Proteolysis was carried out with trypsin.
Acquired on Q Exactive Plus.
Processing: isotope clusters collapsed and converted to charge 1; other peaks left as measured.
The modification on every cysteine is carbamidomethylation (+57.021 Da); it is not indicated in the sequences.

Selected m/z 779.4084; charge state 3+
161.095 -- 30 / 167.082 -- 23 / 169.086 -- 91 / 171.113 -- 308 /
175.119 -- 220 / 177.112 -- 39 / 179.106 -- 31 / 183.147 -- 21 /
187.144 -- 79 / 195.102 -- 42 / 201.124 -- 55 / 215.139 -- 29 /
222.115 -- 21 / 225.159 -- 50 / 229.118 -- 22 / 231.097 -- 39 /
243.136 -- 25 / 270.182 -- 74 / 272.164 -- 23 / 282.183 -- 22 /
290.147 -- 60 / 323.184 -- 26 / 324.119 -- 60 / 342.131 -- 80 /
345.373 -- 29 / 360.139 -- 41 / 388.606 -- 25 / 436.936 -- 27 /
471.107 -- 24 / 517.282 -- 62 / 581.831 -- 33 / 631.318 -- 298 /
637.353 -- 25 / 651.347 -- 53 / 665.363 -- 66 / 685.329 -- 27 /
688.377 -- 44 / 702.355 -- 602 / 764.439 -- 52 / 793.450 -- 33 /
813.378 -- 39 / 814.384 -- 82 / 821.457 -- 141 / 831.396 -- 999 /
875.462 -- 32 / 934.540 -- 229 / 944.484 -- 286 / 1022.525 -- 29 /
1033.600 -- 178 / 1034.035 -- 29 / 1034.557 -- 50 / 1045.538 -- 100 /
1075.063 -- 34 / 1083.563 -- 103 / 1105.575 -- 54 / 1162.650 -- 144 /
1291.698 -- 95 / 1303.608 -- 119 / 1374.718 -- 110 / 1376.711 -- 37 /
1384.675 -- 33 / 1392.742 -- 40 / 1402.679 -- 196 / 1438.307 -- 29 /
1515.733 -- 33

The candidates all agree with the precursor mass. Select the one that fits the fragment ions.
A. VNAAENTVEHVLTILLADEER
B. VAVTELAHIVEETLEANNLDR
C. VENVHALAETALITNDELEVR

B, sequence VAVTELAHIVEETLEANNLDR.

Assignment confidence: near certain
Peak identities: 175.119 -> y1, 290.147 -> y2, 517.282 -> y4, 631.318 -> y5, 702.355 -> y6, 831.396 -> y7, 944.484 -> y8, 1045.538 -> y9, 1303.608 -> y11, 1402.679 -> y12, 1034.035 -> y18^2, 1083.563 -> y19^2, 171.113 -> b2, 270.182 -> b3, 821.457 -> b8, 934.540 -> b9, 1033.600 -> b10, 1162.650 -> b11, 581.831 -> b11^2, 1291.698 -> b12, 1392.742 -> b13, 685.329 -> y6-NH3, 813.378 -> y7-H2O, 814.384 -> y7-NH3, 1384.675 -> y12-H2O, 1075.063 -> y19-NH3^2, 637.353 -> b12-H2O^2, 1374.718 -> b13-H2O, 187.144 -> internal-TL-CO, 201.124 -> internal-VT, 215.139 -> internal-TL, 229.118 -> internal-VE, 231.097 -> internal-TE, 243.136 -> internal-EL, 342.131 -> internal-EET-H2O, 360.139 -> internal-EET